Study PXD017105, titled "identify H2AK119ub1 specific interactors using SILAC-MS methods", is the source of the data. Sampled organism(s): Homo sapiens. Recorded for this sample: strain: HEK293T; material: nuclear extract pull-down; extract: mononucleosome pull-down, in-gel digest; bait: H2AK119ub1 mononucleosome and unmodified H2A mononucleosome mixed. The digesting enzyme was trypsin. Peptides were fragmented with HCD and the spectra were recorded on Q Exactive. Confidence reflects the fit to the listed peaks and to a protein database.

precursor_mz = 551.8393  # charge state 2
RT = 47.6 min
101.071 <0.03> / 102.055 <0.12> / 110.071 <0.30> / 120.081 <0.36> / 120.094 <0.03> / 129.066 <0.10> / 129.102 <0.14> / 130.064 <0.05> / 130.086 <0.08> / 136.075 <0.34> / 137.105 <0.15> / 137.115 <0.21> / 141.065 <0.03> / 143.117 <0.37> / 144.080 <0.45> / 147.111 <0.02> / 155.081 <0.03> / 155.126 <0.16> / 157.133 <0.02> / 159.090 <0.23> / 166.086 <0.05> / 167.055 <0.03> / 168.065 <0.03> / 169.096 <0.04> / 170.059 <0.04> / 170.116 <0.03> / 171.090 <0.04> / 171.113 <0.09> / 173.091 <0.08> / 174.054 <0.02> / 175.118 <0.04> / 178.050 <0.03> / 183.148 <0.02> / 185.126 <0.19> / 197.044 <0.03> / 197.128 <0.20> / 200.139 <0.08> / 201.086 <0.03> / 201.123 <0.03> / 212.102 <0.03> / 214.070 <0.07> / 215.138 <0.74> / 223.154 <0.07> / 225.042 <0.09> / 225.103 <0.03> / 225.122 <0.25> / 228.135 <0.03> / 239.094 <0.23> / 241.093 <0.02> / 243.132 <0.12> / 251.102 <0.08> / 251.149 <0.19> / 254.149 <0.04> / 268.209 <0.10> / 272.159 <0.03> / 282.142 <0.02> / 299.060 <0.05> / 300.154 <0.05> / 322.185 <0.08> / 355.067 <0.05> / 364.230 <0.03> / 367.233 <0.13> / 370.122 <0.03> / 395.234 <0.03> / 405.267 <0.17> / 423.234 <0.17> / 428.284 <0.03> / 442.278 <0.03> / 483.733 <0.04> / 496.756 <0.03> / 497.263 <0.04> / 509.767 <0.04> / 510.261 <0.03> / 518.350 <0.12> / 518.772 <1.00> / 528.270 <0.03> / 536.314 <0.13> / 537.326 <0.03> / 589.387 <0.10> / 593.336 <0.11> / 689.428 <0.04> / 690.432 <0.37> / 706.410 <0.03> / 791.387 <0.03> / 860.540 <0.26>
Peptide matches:
1. ELGITALHIK[+8.0142] (99%)
Molecular formula: C44[13C]6H87N11[15N]2O14; Monoisotopic mass: 1101.6637 Da; Matched intensity: 35%; Bond coverage: 8 of 9; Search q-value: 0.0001; Protein's organism: Homo sapiens; Observed mass: 1101.664 Da
Annotation: [(102.055, "a1"), (110.071, "Imm-H"), (137.115, "y1-H2O"), (155.126, "y1"), (215.138, "a2"), (225.122, "b2-H2O"), (243.132, "b2"), (268.209, "y2"), (272.159, "a3"), (282.142, "b3-H2O"), (300.154, "b3"), (322.185, "internal-ALH"), (364.230, "internal-LHI"), (405.267, "y3"), (423.234, "internal-TALH"), (518.350, "y4"), (589.387, "y5"), (690.432, "y6"), (860.540, "y8")]